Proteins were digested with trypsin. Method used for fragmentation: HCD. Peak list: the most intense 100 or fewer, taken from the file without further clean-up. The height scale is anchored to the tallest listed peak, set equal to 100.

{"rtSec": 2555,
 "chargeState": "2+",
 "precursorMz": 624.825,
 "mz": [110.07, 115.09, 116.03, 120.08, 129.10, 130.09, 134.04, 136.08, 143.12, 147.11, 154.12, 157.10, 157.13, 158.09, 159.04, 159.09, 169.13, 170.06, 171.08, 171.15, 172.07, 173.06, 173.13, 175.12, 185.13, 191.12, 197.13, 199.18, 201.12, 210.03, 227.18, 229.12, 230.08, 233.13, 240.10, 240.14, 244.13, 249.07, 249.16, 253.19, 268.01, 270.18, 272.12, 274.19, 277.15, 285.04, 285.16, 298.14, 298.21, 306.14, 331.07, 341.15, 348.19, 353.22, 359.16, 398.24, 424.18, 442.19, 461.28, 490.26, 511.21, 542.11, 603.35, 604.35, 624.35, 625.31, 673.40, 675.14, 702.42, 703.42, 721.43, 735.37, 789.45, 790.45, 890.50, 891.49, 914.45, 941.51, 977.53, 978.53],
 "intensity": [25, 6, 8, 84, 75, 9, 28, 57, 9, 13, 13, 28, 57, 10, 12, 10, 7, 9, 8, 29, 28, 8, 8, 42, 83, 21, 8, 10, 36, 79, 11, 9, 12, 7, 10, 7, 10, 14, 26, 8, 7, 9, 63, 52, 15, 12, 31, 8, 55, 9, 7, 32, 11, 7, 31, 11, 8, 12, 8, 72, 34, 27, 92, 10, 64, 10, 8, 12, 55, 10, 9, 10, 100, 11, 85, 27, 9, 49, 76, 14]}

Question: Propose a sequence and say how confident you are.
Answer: [+43.0058]-DLSTSVLSEVR (0.90)

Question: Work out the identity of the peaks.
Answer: {"158.09": "y(1)-NH3", "159.04": "b(1)", "175.12": "y(1)", "244.13": "a(2)", "272.12": "b(2)", "274.19": "y(2)", "341.15": "b(3)-H2O", "359.16": "b(3)", "442.19": "b(4)-H2O", "490.26": "y(4)", "603.35": "y(5)", "604.35": "y(5) 13C", "702.42": "y(6)", "703.42": "y(6) 13C", "789.45": "y(7)", "790.45": "y(7) 13C", "890.50": "y(8)", "891.49": "y(8) 13C", "977.53": "y(9)", "978.53": "y(9) 13C"}

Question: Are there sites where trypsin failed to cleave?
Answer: No missed cleavages.

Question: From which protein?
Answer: Immunity-related GTPase family M protein 1 (Irgm1, Q60766), residues 195 to 205; the same sequence is also encoded elsewhere (other genes: 1).

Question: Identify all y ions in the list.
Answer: y1, y2, y4, y5, y6, y7, y8 and y9.

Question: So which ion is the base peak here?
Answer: The peak at m/z 789.45 is y(7): the last 7 residues (SVLSEVR), charge 1+.